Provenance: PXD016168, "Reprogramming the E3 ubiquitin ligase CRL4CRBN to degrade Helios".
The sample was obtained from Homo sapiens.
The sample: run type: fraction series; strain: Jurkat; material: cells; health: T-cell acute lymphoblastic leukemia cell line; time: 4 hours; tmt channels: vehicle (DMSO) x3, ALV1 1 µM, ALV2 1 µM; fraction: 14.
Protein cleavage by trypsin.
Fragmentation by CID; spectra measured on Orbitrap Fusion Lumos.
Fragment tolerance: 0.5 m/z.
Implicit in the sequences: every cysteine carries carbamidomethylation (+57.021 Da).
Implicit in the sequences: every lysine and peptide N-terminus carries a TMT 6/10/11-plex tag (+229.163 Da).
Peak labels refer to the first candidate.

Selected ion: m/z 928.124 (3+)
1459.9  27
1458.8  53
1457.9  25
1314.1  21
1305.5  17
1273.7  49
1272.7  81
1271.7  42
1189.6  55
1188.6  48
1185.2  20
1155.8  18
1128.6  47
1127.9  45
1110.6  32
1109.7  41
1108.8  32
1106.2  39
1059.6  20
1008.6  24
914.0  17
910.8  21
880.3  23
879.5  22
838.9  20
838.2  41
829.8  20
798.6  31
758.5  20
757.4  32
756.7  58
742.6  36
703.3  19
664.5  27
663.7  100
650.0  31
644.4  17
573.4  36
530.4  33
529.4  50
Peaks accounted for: b9++ 663.7, b10++ 756.7, y4 529.4, b8 1188.6, b16++ 1127.9, y10 1271.7, b11++ 838.2, b3 573.4, y6 757.4, y9 1108.8, y11 1457.9, b12-H2O++ 879.5, y6 iso1 758.5, b7 1059.6, y5 644.4
Top hit: DIDEQTQEHWYTSYIDLLQR (0.90)
PTMs: only the fixed ones; Molecular formula: C121[13C]4H185N30[15N]O41; Theoretical neutral mass: 2781.3449 Da; Bonds covered: 9 of 19; Source protein: GATOR2 complex protein WDR24 (WDR24, Q96S15); Taxon: Homo sapiens; Observed mass: 2781.350 Da; Order not fixed by the main ion series: D1-D3, E4-Q7, T12-Y14, L17-R20